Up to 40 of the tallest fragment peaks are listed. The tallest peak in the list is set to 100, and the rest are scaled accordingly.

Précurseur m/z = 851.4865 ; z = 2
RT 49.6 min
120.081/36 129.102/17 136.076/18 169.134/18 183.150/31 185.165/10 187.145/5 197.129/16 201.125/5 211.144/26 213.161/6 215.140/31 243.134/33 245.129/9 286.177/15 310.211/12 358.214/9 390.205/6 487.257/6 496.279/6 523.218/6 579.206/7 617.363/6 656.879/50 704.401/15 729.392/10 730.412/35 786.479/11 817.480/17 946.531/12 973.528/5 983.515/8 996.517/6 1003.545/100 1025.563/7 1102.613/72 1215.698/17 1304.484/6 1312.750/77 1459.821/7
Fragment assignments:
617.363 y5+
704.401 y6+ +S
817.480 y7+ +L
946.531 y8+ +E
1003.545 y9+ +G
1102.613 y10+ +V
1215.698 y11+ +I
1312.750 y12+ +P
656.879 y12++
1459.821 y13+ +F
730.412 y13++
243.134 b2+ +EI
390.205 b3+ +F
487.257 b4+ +P
215.140 a2+
183.150 internal-PI-CO
185.165 internal-IV-CO
201.125 internal-LS
211.144 internal-PI
213.161 internal-IV
245.129 internal-FP
310.211 internal-PIV
358.214 internal-IFP
496.279 internal-PIVGE
120.081 imm. F
Peptide matches: {"EIFPIVGELSSEIIR": "highly likely"}
Modifications: none; Formula: C78H128N18O24; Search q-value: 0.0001; Species: Methanococcus maripaludis; Precursor neutral mass: 1700.958 Da

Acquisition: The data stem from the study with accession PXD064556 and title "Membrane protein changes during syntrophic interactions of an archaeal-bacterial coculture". Species in the dataset: Nitratidesulfovibrio vulgaris str. Hildenborough and Methanococcus maripaludis S2. Sample details: treatment: monoculture; material: whole cells; medium: CCMA medium, anaerobic, 37 °C; time: stationary phase. The proteins were cleaved with trypsin. Fragmentation by HCD; spectra measured on Orbitrap Exploris 480.